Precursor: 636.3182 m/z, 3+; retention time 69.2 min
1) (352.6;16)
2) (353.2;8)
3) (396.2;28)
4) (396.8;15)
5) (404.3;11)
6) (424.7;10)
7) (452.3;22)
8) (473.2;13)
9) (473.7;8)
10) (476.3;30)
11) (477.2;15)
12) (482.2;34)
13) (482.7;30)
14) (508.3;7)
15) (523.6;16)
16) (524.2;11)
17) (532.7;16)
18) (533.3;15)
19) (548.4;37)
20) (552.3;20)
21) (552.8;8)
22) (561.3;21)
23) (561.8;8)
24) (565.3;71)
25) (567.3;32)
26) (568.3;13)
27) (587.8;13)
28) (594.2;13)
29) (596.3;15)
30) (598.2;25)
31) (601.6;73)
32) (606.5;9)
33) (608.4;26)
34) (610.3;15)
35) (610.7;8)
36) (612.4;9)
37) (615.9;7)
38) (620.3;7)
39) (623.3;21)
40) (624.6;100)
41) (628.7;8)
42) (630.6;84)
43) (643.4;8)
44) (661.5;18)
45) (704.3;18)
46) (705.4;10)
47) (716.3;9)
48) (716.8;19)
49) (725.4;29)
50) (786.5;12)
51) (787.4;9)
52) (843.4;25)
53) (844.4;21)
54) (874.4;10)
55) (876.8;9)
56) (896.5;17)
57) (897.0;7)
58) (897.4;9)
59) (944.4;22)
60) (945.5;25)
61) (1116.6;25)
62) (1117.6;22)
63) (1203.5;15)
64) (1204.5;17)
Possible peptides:
- (+304.21)-VYHSGDTGYFPGFR (almost certain, 99%)
Precursor error: -0.3 ppm
Bonds covered: 9 of 13
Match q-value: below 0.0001
Source protein: Outer membrane protein romA (KY5_7159, A0A291QKX1)
Species: Streptomyces formicae
Measured neutral mass: 1905.933 Da
Order taken from the database: G5-D6, P11-R14
Peaks accounted for:
476.3 y4
623.3 y5
786.5 y6
843.4 y7
944.4 y8
1116.6 y10
1203.5 y11
404.3 b1
567.3 b2
704.3 b3
353.2 b3++
396.2 b4++
482.2 b6++
532.7 b7++
561.3 b8++
716.8 b10++
945.5 b6-H2O
552.3 b8-H2O++
630.6 p-H2O+++
568.3 b2 M+1
705.4 b3 M+1
1117.6 y10 M+1

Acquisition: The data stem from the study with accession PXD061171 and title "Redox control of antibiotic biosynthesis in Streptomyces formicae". organism=Streptomyces formicae. Sample conditions: material: whole-cell biomass; medium: SFM agar; time: 5 days growth. Digestion protease: trypsin. These are CID spectra acquired on Orbitrap Eclipse. Low-resolution MS/MS; allow 0.5 m/z on fragment masses.